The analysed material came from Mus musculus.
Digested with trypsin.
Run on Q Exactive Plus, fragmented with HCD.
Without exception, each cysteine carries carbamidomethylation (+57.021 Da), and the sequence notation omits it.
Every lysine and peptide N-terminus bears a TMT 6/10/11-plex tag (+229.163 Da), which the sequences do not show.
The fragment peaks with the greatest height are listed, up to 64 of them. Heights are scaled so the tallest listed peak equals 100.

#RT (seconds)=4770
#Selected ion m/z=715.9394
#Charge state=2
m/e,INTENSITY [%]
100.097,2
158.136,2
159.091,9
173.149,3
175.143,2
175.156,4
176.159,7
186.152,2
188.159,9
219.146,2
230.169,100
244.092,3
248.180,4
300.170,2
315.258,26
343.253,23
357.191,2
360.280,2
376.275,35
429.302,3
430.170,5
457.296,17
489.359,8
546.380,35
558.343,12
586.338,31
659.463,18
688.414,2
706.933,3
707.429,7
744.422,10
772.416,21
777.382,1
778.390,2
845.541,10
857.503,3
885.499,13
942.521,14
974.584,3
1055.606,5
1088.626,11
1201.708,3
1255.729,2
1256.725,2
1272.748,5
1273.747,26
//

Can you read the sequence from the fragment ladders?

A neutral mass of 1429.864 Da follows from the precursor at m/z 715.9394 with charge 2+.

y ladder, read from the C-terminal end, beginning with water plus a proton (19.018):
y1 376.275: +357.257 = K(+229.16)
y2 489.359: +113.084 = L/I
y3 546.380: +57.021 = G
y4 659.463: +113.083 = L/I
y5 845.541: +186.078 = W
y6 974.584: +129.043 = E
y7 1088.626: +114.042 = N
Step from the final y ion to the whole peptide (MH+): 342.25 = L/I with the terminal +229.16

From a start of one proton (1.007), the b ions read from the N-terminal end:
b1 343.253: +342.246 = L/I with the terminal +229.16
b2 457.296: +114.043 = N
b3 586.338: +129.042 = E
b4 772.416: +186.078 = W
b5 885.499: +113.083 = L/I
b6 942.521: +57.022 = G
b7 1055.606: +113.085 = L/I
From the end of the b ladder to the whole peptide (MH+, less water): 357.25 = K(+229.16)

Peptide match INEWLGIK; calc. mass 1429.870 Da. The steps do not tell L from I, so the letters chosen there are not shown by the ladders.

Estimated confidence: high, 99%
Peak labels:
ion	m/z
cleaved tag	230.17
y1	376.28
y3	546.38
b3	586.34
a1	315.26
b1	343.25
b4	772.42
y4	659.46
b2	457.30
b6	942.52
b5	885.50
a3	558.34
y7	1088.63
y5	845.54
a4	744.42
immonium W	159.09
y2	489.36
prec-NH3++	707.43
b7	1055.61
internal NEW	430.17
internal NE	244.09
y6	974.58
a2	429.30
prec-H2O++	706.93
a5	857.50
internal WLG	357.19
internal WL	300.17